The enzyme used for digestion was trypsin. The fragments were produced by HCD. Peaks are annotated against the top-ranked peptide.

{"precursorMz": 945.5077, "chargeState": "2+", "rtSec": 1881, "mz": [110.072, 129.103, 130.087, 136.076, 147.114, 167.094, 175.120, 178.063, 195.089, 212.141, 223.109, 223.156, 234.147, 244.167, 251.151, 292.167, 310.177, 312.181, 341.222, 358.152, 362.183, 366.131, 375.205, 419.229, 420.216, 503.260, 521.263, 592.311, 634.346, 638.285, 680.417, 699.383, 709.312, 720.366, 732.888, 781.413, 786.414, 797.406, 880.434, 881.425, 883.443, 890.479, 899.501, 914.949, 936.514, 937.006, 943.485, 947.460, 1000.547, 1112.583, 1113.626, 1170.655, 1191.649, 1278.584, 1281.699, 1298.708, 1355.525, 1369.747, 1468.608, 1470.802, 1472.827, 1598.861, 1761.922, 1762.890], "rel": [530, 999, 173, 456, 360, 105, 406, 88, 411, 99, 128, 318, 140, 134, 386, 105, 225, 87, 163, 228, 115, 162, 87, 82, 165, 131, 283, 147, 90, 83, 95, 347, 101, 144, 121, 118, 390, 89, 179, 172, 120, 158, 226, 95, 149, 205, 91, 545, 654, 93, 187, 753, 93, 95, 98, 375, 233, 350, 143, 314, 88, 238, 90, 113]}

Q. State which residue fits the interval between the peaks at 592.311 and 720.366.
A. The residue matching the gap of 128.055 is glutamine (Q), residue mass 128.059.

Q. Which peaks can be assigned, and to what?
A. 175.120 -> y1 | 375.205 -> y3 | 503.260 -> y4 | 699.383 -> y6 | 786.414 -> y7 | 899.501 -> y8 | 1000.547 -> y9 | 1113.626 -> y10 | 1170.655 -> y11 | 1298.708 -> y12 | 1369.747 -> y13 | 1470.802 -> y14 | 1598.861 -> y16 | 1761.922 -> y17 | 292.167 -> b2 | 592.311 -> b6 | 720.366 -> b7 | 890.479 -> b9 | 1191.649 -> b12 | 1281.699 -> y12-NH3 | 936.514 -> precursor-H2O^2 | 937.006 -> precursor-NH3^2 | 136.076 -> Imm-Y

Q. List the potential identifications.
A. KYGATAQGITLSPVQAER [firm, 99%]

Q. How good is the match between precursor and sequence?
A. Since the calculated m/z is 945.5076, the error works out to +0.1 ppm.

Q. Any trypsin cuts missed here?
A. missed=1; after K1.